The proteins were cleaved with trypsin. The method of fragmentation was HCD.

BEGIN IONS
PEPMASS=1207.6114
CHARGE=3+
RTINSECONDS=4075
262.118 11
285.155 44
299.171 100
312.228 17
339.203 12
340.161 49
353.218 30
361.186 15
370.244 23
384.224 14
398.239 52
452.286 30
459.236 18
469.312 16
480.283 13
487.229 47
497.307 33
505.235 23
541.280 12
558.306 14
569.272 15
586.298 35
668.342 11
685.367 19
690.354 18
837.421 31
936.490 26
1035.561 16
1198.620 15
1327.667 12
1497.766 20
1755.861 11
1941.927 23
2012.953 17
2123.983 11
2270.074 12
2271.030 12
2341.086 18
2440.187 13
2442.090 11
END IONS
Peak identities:
- 505.235: y(4)
- 690.354: y(5) +K[Carbamidomethyl]
- 837.421: y(6) +F
- 936.490: y(7) +V
- 1035.561: y(8) +V
- 1198.620: y(9) +Y
- 1327.667: y(10) +E
- 1497.766: y(12) +GL
- 1755.861: y(14) +EE
- 1941.927: y(16) +GE
- 2012.953: y(17) +A
- 2270.074: y(19) +EQ
- 2341.086: y(20) +A
- 2440.187: y(21) +V
- 299.171: b(3) +GQL
- 398.239: b(4) +V
- 497.307: b(5) +V
- 487.229: y(4)-18
- 2123.983: y(18)-17
- 480.283: b(5)-17
- 370.244: a(4)
- 469.312: a(5)
- 262.118: int NF
- 312.228: int LVV
- 340.161: int PQN
- 361.186: int NFV
- 586.298: int PQNFV
- 685.367: int PQNFVV
Rank 1: GQLVVVPQNFVVAEQAGEEEGLEYVVFK[Carbamidomethyl]TNDR
Reliability: 90%
Other possibilities: n/a
PTMs: carbamidomethylation on K28
Calculated mass: 3619.8158 Da
Precursor mass error: -1.0 ppm
Cleavages seen: 17 of 31
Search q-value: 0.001
Measured neutral mass: 3619.812 Da